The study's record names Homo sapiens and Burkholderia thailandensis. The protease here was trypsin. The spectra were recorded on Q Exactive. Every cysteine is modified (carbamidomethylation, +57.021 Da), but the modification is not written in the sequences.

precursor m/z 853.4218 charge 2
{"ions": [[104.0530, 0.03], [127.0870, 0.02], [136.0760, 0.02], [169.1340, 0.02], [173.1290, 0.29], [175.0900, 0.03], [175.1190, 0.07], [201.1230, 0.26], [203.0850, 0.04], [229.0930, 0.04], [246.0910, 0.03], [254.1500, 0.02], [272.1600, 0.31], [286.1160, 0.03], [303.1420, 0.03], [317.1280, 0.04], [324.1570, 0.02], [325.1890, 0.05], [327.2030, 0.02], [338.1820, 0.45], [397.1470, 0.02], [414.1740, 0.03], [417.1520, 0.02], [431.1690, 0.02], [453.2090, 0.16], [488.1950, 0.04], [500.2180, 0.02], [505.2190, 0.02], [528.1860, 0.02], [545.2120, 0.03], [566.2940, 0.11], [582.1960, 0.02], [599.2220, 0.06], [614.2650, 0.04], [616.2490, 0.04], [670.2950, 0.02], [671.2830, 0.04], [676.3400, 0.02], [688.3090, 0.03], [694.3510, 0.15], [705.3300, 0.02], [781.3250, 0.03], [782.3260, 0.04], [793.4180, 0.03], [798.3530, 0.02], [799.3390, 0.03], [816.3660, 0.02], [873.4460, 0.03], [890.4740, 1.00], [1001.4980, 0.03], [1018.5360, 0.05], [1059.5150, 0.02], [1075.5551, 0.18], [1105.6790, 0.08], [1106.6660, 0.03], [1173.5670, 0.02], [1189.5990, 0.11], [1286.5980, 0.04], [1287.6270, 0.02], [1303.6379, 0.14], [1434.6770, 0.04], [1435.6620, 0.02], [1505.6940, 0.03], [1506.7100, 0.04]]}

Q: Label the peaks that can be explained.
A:
175.1190: y1+ +R
338.1820: y2+ +Y
453.2090: y3+ +D
566.2940: y4+ +I
694.3510: y5+ +Q
793.4180: y6+ +V
890.4740: y7+ +P
1018.5360: y8+ +Q
1075.5551: y9+ +G
1189.5990: y10+ +N
1303.6379: y11+ +N
1434.6770: y12+ +M
201.1230: b2+ +TV
272.1600: b3+ +A
688.3090: b7+
816.3660: b8+ +Q
676.3400: y5-H2O+
873.4460: y7-NH3+
1001.4980: y8-NH3+
254.1500: b3-H2O+
500.2180: b5-NH3+
614.2650: b6-NH3+
670.2950: b7-H2O+
671.2830: b7-NH3+
798.3530: b8-H2O+
799.3390: b8-NH3+
173.1290: a2+
175.0900: int. AM-CO
203.0850: int. AM
229.0930: int. NN
246.0910: int. MN
286.1160: int. NNG
317.1280: int. AMN
325.1890: int. QPV
414.1740: int. NNGQ
417.1520: int. MNNG
431.1690: int. AMNN
104.0530: M immonium
136.0760: Y immonium

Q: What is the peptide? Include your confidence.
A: TVAMNNGQPVQIDYR (firm)

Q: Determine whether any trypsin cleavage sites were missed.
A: There are none.